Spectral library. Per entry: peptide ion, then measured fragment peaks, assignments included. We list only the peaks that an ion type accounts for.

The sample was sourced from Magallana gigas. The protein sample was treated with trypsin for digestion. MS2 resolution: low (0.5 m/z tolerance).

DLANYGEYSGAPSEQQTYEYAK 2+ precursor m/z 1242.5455
673.40/4.2 [y5]
746.34/4.7 [b7-NH3]
902.55/3.3 [y7]
909.42/6.4 [b8-NH3]
910.34/4.5 [b8-NH3 isotope]
996.47/8.4 [b9-NH3]
1030.44/3.8 [y8]
1036.30/6.6 [y18^2+]
1093.24/6.2 [y19^2+]
1123.44/10.6 [b11-H2O]
1124.40/25.0 [b11-NH3]
1125.37/9.6 [b11-NH3 isotope]
1128.60/7.1 [y20^2+]
1141.47/32.9 [b11]
1142.51/15.9 [b11 isotope]
1159.42/3.8 [y9]
1343.55/100.0 [y11]
1344.55/80.5 [y11 isotope]
1414.66/8.9 [y12]
1415.69/7.9 [y12 isotope]
1471.61/21.9 [y13]
1472.65/15.1 [y13 isotope]
1558.79/16.4 [y14]
1559.68/14.5 [y14 isotope]
1721.79/7.5 [y15]
Confidence in the match: 0.99

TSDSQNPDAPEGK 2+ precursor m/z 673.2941
430.29/92.3 [y4]
431.31/12.4 [y4 isotope]
501.27/31.0 [y5]
519.20/12.0 [b5]
570.44/6.5 [y11-H2O^2+]
579.34/9.3 [y11^2+]
598.26/8.2 [y6-H2O]
615.26/18.9 [b6-H2O]
616.27/23.2 [y6]
633.28/34.7 [b6]
634.27/7.0 [b6 isotope]
664.10/36.5 [parent-H2O^2+]
713.36/100.0 [y7]
714.35/24.3 [y7 isotope]
827.39/46.3 [y8]
828.36/17.3 [y8 isotope]
845.31/14.5 [b8]
898.34/19.7 [b9-H2O]
916.34/49.1 [b9]
917.36/14.9 [b9 isotope]
955.36/7.3 [y9]
1042.42/10.3 [y10]
1142.34/7.3 [b11]
1157.45/7.2 [y11]
Confidence in the match: 0.99